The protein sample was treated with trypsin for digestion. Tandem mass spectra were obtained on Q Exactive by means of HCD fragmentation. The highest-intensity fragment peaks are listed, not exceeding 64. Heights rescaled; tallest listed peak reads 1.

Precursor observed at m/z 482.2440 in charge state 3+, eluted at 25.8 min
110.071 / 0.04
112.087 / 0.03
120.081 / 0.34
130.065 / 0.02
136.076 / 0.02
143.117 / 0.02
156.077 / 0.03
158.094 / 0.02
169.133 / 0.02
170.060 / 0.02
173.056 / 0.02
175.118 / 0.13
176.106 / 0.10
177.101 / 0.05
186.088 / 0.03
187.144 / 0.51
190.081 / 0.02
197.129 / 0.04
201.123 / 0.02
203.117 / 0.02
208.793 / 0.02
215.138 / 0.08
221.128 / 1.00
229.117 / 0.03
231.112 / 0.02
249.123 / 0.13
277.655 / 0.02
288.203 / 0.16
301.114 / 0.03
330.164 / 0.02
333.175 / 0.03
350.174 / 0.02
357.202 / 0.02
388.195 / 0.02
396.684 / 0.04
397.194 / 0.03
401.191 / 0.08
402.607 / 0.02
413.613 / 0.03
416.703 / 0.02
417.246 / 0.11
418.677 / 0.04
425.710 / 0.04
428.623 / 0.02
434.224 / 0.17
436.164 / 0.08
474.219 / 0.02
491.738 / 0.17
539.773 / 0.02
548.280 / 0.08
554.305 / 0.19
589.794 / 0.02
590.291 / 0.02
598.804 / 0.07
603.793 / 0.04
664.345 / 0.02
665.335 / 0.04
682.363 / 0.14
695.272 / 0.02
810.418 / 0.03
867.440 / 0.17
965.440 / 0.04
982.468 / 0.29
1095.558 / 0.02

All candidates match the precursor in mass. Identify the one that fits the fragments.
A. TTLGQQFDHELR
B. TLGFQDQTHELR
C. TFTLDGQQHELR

Which one? C, TFTLDGQQHELR.

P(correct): 99%
Peak identities:
imm(H) 110.071
imm(R-NH3) 112.087
imm(F) 120.081
y1-NH3 158.094
int(DG) 173.056
y1 175.118
int(GQ) 186.088
int(TL-CO) 187.144
int(TL-H2O) 197.129
int(LD-CO) 201.123
int(TL) 215.138
a2 221.128
int(LD) 229.117
b2-H2O 231.112
b2 249.123
y4^2 277.655
y2 288.203
int(DGQ) 301.114
int(TLD) 330.164
y5-NH3^2 333.175
b3 350.174
y3 417.246
y7-NH3^2 425.710
y7^2 434.224
y8^2 491.738
y9^2 548.280
y4 554.305
y10-H2O^2 589.794
y10-NH3^2 590.291
y10^2 598.804
y5-NH3 665.335
y5 682.363
y6 810.418
y7 867.440
y8-NH3 965.440
y8 982.468
y9 1095.558